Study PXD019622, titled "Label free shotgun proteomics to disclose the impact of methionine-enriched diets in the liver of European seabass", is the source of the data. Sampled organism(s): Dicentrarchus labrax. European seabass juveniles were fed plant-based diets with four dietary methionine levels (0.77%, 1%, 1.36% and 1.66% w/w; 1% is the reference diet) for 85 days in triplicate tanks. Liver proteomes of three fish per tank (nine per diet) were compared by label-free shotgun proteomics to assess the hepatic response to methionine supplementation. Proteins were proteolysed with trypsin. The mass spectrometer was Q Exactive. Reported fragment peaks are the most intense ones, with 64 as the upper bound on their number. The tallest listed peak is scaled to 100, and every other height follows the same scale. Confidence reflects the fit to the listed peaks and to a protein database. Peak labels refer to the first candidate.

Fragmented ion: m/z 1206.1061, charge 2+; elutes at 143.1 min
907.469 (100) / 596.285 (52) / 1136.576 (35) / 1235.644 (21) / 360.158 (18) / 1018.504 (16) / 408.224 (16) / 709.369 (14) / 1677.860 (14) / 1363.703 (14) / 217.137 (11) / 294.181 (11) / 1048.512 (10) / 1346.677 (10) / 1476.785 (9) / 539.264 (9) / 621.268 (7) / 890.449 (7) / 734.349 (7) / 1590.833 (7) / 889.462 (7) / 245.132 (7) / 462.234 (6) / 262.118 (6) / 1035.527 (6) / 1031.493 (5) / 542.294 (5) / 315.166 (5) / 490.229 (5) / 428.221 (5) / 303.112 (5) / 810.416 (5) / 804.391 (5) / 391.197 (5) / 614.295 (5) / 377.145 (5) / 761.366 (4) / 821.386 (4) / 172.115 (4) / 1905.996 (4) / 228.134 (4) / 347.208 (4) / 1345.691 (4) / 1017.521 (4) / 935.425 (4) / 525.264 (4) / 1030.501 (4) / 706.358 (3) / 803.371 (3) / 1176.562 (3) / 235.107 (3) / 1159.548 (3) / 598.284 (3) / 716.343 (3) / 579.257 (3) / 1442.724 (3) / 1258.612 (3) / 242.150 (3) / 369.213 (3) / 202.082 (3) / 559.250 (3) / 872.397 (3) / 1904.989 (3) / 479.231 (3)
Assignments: 294.181 = y2 +FK, 408.224 = y3 +N, 539.264 = y4 +M, 596.285 = y5 +G, 709.369 = y6 +I, 810.416 = y7 +T, 907.469 = y8 +P, 1035.527 = y9 +Q, 1136.576 = y10 +T, 1235.644 = y11 +V, 1363.703 = y12 +Q, 1476.785 = y13 +L, 1590.833 = y14 +N, 1677.860 = y15 +S, 1904.989 = y18 +GGL, 245.132 = b2 +ML, 360.158 = b3 +D, 621.268 = b6 +FGG, 734.349 = b7 +L, 821.386 = b8 +S, 935.425 = b9 +N, 1048.512 = b10 +L, 1176.562 = b11 +Q, 391.197 = y3-NH3, 579.257 = y5-NH3, 889.462 = y8-H2O, 890.449 = y8-NH3, 1017.521 = y9-H2O, 1018.504 = y9-NH3, 1345.691 = y12-H2O, 1346.677 = y12-NH3, 716.343 = b7-H2O, 803.371 = b8-H2O, 1030.501 = b10-H2O, 1031.493 = b10-NH3, 1159.548 = b11-NH3, 1258.612 = b12-NH3, 217.137 = a2, 706.358 = a7, 202.082 = int(SN), 228.134 = int(NL), 242.150 = int(LQ), 262.118 = int(NF), 303.112 = int(GMN), 315.166 = int(LSN), 369.213 = int(PTIG), 377.145 = int(DFGG), 614.295 = int(PTIGMN), 1905.996 = y18 13C
Match: MLDFGGLSNLQVTQPTIGMNFK
Confidence in the match: secure, 99%
Modifications: none
Formula: C107H171N27O32S2
Theoretical neutral mass: 2410.2025 Da
Precursor error: -2.0 ppm
Explained intensity: 89%
Backbone bonds with an ion: 18 of 21
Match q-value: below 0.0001
From protein: Small ribosomal subunit protein eS17 (LOC127351145, A0A8C4I140)
Taxon: Dicentrarchus labrax